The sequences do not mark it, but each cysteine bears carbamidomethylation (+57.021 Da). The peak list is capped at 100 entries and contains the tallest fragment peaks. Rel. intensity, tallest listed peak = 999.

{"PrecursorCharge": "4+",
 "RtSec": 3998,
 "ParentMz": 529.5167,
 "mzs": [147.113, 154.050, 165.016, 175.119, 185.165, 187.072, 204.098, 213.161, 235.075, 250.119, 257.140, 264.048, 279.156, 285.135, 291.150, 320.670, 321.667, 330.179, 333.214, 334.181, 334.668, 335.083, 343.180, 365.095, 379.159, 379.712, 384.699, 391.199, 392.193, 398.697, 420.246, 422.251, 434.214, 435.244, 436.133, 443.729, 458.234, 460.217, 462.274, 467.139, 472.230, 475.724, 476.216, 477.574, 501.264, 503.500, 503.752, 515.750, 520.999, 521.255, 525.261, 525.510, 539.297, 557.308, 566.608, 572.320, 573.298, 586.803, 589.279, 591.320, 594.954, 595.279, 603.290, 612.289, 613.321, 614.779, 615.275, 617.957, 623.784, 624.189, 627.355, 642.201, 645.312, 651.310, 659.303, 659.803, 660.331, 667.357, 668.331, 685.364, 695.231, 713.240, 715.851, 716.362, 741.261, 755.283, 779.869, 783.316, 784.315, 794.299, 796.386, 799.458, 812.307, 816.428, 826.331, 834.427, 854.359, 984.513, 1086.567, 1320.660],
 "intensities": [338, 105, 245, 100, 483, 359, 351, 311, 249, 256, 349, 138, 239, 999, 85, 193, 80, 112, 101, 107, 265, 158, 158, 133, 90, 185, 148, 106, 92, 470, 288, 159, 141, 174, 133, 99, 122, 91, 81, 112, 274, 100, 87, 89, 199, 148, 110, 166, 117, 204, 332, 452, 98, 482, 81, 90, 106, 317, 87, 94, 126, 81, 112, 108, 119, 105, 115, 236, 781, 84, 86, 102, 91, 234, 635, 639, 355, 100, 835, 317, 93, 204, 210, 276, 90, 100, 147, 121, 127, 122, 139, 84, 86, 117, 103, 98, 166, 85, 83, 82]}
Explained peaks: 147.113 -> y1; 333.214 -> y3; 420.246 -> y4; 557.308 -> y5; 279.156 -> y5++; 685.364 -> y6; 343.180 -> y6++; 435.244 -> y8++; 984.513 -> y9; 586.803 -> y11++; 660.331 -> y12++; 613.321 -> y16+++; 434.214 -> b3; 668.331 -> b5; 334.668 -> b5++; 796.386 -> b6; 398.697 -> b6++; 472.230 -> b7++; 515.750 -> b8++; 623.784 -> b10++; 659.303 -> b11++; 715.851 -> b12++; 477.574 -> b12+++; 779.869 -> b13++; 594.954 -> b15+++; 539.297 -> y5-H2O; 667.357 -> y6-H2O; 334.181 -> y6-H2O++; 651.310 -> b5-NH3; 614.779 -> b10-H2O++; 615.275 -> b10-NH3++; 250.119 -> a2; 525.261 -> parent-NH3++++; 187.072 -> internal-DA; 525.510 -> parent-NH3++++ 13C; 659.803 -> b11++ 13C
Rank 1: NYRPHQFSTDALQHSSVK
P(correct): 0.99
Alternative assignments: none close
PTMs: none; Monoisotopic mass: 2114.0293 Da; Error: +3.9 ppm; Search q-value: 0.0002; Species: Saccharomyces cerevisiae

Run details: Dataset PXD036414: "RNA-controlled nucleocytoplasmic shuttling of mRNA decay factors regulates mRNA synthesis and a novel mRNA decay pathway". The sample under study is from Saccharomyces cerevisiae. Sample conditions: treatment: anti-FLAG pull-down (bait Xrn1-FLAG); extract: SDS-PAGE in-gel tryptic digest. Peptides were generated by digestion with trypsin. MS/MS on Q Exactive, fragmentation by HCD.